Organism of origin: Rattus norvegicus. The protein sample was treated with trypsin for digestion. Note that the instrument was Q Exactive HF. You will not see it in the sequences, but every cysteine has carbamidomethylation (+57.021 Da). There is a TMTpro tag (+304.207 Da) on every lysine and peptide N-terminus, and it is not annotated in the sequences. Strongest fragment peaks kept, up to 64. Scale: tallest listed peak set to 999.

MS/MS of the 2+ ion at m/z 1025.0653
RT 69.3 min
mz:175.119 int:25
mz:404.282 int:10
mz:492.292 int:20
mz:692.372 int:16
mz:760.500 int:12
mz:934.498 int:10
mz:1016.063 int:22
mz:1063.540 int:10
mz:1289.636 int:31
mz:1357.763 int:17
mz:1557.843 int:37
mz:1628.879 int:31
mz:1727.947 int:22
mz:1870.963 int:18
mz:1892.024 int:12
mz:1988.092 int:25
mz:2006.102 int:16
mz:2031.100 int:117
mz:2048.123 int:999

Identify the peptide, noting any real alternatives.
VLSRPEELEAEAVFR, probability 0.99

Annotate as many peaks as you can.
175.12 is y1+ +R | 492.29 is y4+ +AVF | 692.37 is y6+ +AE | 934.50 is y8+ +LE | 1063.54 is y9+ +E | 1289.64 is y11+ +PE | 404.28 is b1+ +V | 760.50 is b4+ +LSR | 1357.76 is b9+ | 1557.84 is b11+ +AE | 1628.88 is b12+ +A | 1727.95 is b13+ +V | 1016.06 is prec-H2O++

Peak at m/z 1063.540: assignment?
At m/z 1063.540 the ion is y9+, which denotes the last 9 residues (ELEAEAVFR), charge 1+.

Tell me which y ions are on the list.
y1, y4, y6, y8, y9 and y11.